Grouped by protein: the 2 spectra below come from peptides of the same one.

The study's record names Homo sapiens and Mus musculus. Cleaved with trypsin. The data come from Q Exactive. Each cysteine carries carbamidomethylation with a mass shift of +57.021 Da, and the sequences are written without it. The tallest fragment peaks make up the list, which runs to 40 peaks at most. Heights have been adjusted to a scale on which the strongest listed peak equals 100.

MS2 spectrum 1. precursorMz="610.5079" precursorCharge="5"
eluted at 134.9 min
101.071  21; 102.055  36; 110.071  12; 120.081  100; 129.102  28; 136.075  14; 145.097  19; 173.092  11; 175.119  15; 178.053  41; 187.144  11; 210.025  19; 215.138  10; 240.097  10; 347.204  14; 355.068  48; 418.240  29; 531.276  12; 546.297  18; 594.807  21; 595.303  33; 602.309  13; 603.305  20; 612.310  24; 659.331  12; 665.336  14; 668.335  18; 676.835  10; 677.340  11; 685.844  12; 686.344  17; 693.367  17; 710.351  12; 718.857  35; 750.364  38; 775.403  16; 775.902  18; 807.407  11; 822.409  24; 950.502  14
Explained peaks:
175.119,y1+
347.204,y3+
418.240,y4+
546.297,y5+
693.367,y6+
822.409,y7+
950.502,y8+
668.335,y11++
718.857,y12++
775.403,y13++
665.336,b6+
612.310,b12++
685.844,b13++
750.364,b14++
531.276,y9-NH3++
594.807,y10-H2O++
595.303,y10-NH3++
659.331,y11-H2O++
710.351,y12-NH3++
603.305,b12-H2O++
676.835,b13-H2O++
145.097,int. AT-CO
173.092,int. AT
187.144,int. LT-CO
215.138,int. LT
101.071,imm(Q)
102.055,imm(E)
110.071,imm(H)
120.081,imm(F)
677.340,b13-H2O++ 13C
686.344,b13++ 13C
775.902,y13++ 13C
Best hit: AAHKQEPGLGFSFELTEQQKEFQATAR (confidence 99%)

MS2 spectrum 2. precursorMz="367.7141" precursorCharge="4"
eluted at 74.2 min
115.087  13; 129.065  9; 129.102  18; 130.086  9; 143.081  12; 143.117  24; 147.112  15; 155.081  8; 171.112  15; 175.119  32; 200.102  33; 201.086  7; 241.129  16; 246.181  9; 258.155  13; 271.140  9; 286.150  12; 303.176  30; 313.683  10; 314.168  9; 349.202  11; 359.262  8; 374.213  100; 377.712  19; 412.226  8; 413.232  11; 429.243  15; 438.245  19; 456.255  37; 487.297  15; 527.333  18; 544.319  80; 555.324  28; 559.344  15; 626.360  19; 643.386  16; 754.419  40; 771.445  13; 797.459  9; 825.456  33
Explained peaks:
175.119,y1+
303.176,y2+
374.213,y3+
487.297,y4+
544.319,y5+
643.386,y6+
771.445,y8+
258.155,b2+
456.255,b4+
555.324,b5+
626.360,b6+
313.683,b6++
349.202,b7++
754.419,b8+
377.712,b8++
825.456,b9+
413.232,b9++
286.150,y2-NH3+
241.129,b2-NH3+
438.245,b4-H2O+
797.459,a9+
115.087,int. AA-CO
129.065,int. AG
143.081,int. AA
143.117,int. VA-CO
171.112,int. VA
200.102,int. AQ
271.140,int. AAGA
Best hit: TRPTVAAGAVGLAQR (confidence 99%)

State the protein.
Medium-chain specific acyl-CoA dehydrogenase, mitochondrial (Acadm, P45952, Mus musculus).

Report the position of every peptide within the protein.
AAHKQEPGLGFSFELTEQQKEFQATAR (27-53), TRPTVAAGAVGLAQR (280-294).

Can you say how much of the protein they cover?
Sequence coverage: 42/421 residues, 10%.